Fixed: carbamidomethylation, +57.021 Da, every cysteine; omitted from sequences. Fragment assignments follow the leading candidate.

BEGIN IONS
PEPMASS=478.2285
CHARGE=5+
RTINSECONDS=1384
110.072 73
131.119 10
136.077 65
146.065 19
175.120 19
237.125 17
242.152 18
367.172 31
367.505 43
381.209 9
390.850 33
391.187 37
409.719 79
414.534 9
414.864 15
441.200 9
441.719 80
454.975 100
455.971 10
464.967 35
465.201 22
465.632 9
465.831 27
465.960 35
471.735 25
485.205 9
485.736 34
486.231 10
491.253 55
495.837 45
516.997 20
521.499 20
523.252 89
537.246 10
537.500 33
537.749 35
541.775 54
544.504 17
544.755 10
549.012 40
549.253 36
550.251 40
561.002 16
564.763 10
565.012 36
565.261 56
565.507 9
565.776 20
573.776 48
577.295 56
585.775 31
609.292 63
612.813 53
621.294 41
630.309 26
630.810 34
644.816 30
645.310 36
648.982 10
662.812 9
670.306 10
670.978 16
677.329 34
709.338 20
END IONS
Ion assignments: 110.07 immonium H | 136.08 immonium Y | 175.12 y1 | 242.15 b2 | 367.17 b9^3 | 390.85 b10^3 | 391.19 b10^3 M+1 | 409.72 y7-CH4SO^2 | 414.53 b11^3 | 441.72 y7^2 | 485.74 b8^2 | 491.25 y8-CH4SO^2 | 523.25 y8^2 | 541.78 y9-CH4SO^2 | 550.25 b9^2 | 564.76 y9-H2O^2 | 565.26 y9-NH3^2 | 573.78 y9^2 | 577.30 y10-CH4SO^2 | 585.78 b10^2 | 609.29 y10^2 | 612.81 y11-CH4SO^2 | 621.29 b11^2 | 644.82 y11^2 | 662.81 b12-H2O^2 | 670.31 y17^3 | 709.34 y12^2
Candidate: LQHHDTTHEAATYGSM(ox)RPYR - 0.90
Formula: C101H151N33O33S | Theoretical neutral mass: 2386.0873 Da | Precursor error: +7.9 ppm | Intensity explained: 56% | From protein: BTB/POZ domain-containing protein KCTD3 (KCTD3, Q9Y597) | Location: 632-651 | Precursor neutral mass: 2386.106 Da | Order not fixed by the main ion series: L1-Q2, H4-H8, G14-Y19

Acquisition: Species of origin: Homo sapiens. Fragmentation type: HCD.